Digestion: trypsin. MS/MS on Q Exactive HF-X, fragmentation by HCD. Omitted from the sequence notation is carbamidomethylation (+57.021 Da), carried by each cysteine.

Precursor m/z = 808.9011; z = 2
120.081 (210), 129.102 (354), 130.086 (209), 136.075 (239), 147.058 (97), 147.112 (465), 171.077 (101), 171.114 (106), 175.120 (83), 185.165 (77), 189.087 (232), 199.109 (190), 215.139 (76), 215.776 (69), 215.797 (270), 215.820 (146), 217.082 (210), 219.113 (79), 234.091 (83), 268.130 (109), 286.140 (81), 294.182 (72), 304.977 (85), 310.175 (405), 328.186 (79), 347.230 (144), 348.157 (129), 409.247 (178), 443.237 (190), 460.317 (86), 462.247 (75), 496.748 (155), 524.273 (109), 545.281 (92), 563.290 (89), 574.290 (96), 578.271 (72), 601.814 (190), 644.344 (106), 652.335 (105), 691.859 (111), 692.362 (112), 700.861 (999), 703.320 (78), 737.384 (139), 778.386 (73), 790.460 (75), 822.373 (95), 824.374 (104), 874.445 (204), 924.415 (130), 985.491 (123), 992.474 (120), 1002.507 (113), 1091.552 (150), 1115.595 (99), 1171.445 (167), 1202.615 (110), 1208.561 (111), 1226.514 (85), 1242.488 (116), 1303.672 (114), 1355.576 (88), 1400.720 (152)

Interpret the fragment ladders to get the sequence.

The uncharged mass of the precursor at m/z 808.9011 (2+) is 1615.788 Da.

y-ion series, C-terminus onward, starting at 19.018 (water plus a proton):
y1 147.112: +128.094 = K
y2 310.175: +163.063 = Y
y3 409.247: +99.072 = V
y4 524.273: +115.026 = D
y6 737.384: +213.111 = possibly G + R, or N + V
y7 874.445: +137.061 = H
y8 1002.507: +128.062 = Q
y9 1115.595: +113.088 = L/I
y10 1202.615: +87.020 = S
y11 1303.672: +101.057 = T
y12 1400.720: +97.048 = P
The whole peptide (MH+) lies 216.07 above the last y ion, matching possibly D + T, or E + S

b ions: N-terminus first, starting mass one proton (1.007):
b2 217.082: +216.075 = possibly D + T, or E + S
b ion 1208.561: +991.479 = a gap that this step does not resolve
Remainder from the last b ion to MH+ minus water: 390.22 = a gap that this step does not resolve

Putting the steps together: [216.075]PTSLQH[213.111]DVYK. This is not a full sequence. L is written for L/I.

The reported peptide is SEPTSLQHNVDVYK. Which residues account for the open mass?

216.075 = SE (calculated 216.075)
213.111 = NV (calculated 213.111)
The whole peptide comes to 1615.784 Da, against 1615.788 measured.

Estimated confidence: 99%
Annotation: y1 at 147.112 | y2 at 310.175 | y3 at 409.247 | y4 at 524.273 | y6 at 737.384 | y7 at 874.445 | y8 at 1002.507 | y9 at 1115.595 | y10 at 1202.615 | y10++ at 601.814 | y11 at 1303.672 | y11++ at 652.335 | y12 at 1400.720 | y12++ at 700.861 | b2 at 217.082 | b11 at 1208.561 | y1-H2O at 129.102 | y1-NH3 at 130.086 | y8-NH3 at 985.491 | y12-H2O++ at 691.859 | y12-NH3++ at 692.362 | a2 at 189.087 | a3 at 286.140 | int. PT-CO at 171.114 | int. PT at 199.109 | immonium Y at 136.075